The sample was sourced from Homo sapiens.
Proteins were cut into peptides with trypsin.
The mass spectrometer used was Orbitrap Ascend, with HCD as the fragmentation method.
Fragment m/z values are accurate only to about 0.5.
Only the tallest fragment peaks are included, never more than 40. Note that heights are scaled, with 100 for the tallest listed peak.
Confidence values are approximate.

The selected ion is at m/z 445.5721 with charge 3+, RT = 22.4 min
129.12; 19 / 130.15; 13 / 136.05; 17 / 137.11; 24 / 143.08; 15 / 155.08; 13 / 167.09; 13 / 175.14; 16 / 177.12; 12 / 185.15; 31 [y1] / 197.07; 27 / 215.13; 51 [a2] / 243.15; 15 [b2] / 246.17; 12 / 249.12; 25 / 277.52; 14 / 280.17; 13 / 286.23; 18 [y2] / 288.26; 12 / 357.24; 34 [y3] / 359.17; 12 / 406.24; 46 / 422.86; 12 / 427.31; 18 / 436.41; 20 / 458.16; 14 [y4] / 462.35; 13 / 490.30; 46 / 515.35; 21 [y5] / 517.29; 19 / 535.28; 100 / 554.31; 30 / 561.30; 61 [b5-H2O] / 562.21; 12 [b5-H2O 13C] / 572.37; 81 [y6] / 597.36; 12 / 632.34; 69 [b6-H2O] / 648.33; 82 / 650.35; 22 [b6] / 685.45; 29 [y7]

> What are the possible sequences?
ELQHAALGGTATR[Label:13C(6)15N(4)] [high, 99%]

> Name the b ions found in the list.
b2 and b6.

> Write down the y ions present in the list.
y1, y2, y3, y4, y5, y6 and y7.

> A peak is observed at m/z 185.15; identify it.
Ion: y1. m/z: 185.15. Corresponds to the last residue (R), charge 1+.

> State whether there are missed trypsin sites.
None were missed.